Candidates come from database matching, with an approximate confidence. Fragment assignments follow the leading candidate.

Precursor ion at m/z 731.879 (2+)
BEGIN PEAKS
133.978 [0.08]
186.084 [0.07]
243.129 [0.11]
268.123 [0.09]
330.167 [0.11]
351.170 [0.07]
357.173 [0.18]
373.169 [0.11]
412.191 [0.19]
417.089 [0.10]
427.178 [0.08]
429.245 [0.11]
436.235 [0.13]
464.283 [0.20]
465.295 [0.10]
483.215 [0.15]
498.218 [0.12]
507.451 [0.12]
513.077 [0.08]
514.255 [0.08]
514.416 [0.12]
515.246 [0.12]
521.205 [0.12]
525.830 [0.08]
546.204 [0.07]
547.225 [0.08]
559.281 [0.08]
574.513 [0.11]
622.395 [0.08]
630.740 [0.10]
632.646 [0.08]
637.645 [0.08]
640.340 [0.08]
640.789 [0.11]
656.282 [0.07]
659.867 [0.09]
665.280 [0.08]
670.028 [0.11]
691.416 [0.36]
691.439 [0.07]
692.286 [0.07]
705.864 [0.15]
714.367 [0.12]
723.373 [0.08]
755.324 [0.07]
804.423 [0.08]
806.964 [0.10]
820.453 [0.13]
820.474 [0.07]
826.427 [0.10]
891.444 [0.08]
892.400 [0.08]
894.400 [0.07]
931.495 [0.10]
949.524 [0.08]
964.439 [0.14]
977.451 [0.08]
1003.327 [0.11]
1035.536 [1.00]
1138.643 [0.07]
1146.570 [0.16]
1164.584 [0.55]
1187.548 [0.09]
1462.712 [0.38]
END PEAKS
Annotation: 464.283 y4, 691.416 y6 +NI, 820.453 y7 +E, 1035.536 y9 +SQ, 1164.584 y10 +E, 186.084 b2 +AN, 515.246 b5 +LES, 931.495 y8-NH3, 1146.570 y10-H2O, 498.218 b5-NH3, 755.324 b7-NH3, 723.373 prec-NH3++, 330.167 LES internal, 357.173 NLE internal
Rank 1: ANLESQENIGFIK, probability 99%
PTMs: none; Chemical formula: C64H103N17O22; Theoretical neutral mass: 1461.7464 Da; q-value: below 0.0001; Protein match: SKA complex subunit 3 (SKA3, A8PUI7); Species: Bos taurus; Observed mass: 1461.743 Da; Order not shown by the fragments: A1-N2, N8-I9, G10-K13

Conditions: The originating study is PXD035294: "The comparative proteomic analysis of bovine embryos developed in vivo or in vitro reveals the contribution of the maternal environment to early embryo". organism=Bos taurus. Conditions of this sample: material: pool of 4 embryos; time: 4-6 cell stage. Cleaved with trypsin. Tandem mass spectra were obtained on timsTOF.